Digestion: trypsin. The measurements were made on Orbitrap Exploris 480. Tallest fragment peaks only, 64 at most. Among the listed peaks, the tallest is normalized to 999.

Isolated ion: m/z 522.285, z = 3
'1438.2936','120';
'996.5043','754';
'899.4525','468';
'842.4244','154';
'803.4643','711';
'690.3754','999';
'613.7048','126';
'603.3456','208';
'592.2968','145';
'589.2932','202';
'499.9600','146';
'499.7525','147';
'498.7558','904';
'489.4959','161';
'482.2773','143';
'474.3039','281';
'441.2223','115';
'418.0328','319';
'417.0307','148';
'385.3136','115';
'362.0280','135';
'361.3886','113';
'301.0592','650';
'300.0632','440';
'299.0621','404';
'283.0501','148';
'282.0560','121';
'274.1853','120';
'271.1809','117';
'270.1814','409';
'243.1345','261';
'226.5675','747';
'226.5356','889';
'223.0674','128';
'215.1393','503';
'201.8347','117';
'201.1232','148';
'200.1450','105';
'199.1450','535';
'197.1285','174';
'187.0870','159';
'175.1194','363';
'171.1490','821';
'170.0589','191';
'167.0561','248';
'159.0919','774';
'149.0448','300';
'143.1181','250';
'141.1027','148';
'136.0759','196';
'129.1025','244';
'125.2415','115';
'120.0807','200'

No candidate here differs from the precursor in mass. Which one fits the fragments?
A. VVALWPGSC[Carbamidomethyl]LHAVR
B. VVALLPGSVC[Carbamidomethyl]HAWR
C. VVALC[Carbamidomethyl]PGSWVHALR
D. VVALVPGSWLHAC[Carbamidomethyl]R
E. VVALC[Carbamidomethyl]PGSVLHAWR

Option: A; peptide: VVALWPGSC[Carbamidomethyl]LHAVR.

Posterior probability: 99%
Ions assigned: y9^2 = 498.7558, a2 = 171.1490, imm W = 159.0919, y9 = 996.5043, b2 = 199.1450, y8 = 899.4525, b3 = 270.1814, y1 = 175.1194, y7 = 842.4244, y4 = 482.2773, y2 = 274.1853, y8-H2O^2 = 441.2223